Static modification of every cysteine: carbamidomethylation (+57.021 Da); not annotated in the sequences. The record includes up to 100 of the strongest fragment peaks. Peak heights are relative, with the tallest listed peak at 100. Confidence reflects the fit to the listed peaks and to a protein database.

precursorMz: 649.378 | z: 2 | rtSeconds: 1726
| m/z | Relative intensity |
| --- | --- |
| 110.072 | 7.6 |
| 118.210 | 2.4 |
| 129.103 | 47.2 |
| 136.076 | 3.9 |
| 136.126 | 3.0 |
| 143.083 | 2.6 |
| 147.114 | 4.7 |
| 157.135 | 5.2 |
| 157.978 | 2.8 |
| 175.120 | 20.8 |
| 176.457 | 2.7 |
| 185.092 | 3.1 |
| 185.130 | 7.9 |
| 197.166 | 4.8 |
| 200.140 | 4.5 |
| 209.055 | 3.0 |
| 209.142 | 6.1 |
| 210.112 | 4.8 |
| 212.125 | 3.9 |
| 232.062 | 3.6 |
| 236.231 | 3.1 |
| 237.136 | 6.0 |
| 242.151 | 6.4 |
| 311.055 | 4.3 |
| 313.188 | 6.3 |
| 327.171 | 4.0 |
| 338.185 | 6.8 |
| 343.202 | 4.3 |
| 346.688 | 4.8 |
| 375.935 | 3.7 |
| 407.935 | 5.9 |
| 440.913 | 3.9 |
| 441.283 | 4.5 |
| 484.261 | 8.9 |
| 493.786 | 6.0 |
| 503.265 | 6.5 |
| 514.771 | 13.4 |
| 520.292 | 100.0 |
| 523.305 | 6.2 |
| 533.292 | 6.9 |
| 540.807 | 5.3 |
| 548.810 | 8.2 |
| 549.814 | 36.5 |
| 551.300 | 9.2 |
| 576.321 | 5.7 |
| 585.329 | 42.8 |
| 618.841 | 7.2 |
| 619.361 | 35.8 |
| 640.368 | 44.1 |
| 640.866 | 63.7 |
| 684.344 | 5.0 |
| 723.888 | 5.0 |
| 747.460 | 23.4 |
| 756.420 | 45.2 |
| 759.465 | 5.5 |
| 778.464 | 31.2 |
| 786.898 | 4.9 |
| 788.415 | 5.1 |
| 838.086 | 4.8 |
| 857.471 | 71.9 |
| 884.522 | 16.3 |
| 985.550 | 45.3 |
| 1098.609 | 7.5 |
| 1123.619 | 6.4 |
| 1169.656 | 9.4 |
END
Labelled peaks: Imm-H (110.07); AL-CO internal (157.14); y1 (175.12); AL internal (185.13); b2 (200.14); HV-CO internal (209.14); HV internal (237.14); LQ internal (242.15); ALQ internal (313.19); THV internal (338.19); LQT internal (343.20); b4 (441.28); y8-H2O(2+) (484.26); y4-NH3 (503.27); y4 (520.29); y9-H2O(2+) (540.81); y9(2+) (549.81); y10-H2O(2+) (576.32); y10(2+) (585.33); y5 (619.36); precursor-H2O(2+) (640.37); precursor-NH3(2+) (640.87); y6 (756.42); b7 (778.46); y7 (857.47); y9 (1098.61); b10 (1123.62); y10 (1169.66)
Possible sequences:
#1 KALQTHVPTFR (confidence 0.99)
Elemental formula: C59H96N18O15 | Theoretical neutral mass: 1296.7303 Da | Backbone bonds with an ion: 7 of 10 | Protein match: Radial spoke head 14 homolog (RSPH14, Q9UHP6) | Position in protein: 307-317 | Neutral mass: 1296.741 Da

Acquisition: The material is from Homo sapiens. Proteolysis: trypsin. Fragmented by HCD.